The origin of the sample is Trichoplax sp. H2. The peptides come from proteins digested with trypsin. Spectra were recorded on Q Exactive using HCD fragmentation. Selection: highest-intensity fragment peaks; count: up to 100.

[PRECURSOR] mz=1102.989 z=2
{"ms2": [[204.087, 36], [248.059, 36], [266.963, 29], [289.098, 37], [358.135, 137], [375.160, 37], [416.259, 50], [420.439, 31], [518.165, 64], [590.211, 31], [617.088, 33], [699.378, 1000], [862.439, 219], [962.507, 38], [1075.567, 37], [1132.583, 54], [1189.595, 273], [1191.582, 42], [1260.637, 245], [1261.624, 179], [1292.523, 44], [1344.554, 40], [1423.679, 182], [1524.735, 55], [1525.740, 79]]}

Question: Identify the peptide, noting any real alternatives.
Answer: NDQC(cam)YTYAGGNVYPGEQLR
Match probability: 0.99

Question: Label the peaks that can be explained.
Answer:
289.098: int. QC(cam)
358.135: b3
416.259: y3
518.165: b4
699.378: y6
862.439: y7
1075.567: y9
1132.583: y10
1189.595: y11
1260.637: y12
1423.679: y13
1524.735: y14
1525.740: y14 13C

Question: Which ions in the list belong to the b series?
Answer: b3 and b4.

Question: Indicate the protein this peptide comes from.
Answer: thioredoxin-dependent peroxiredoxin (TRIADDRAFT_37785, B3RX50, Trichoplax adhaerens), residues 22 to 40.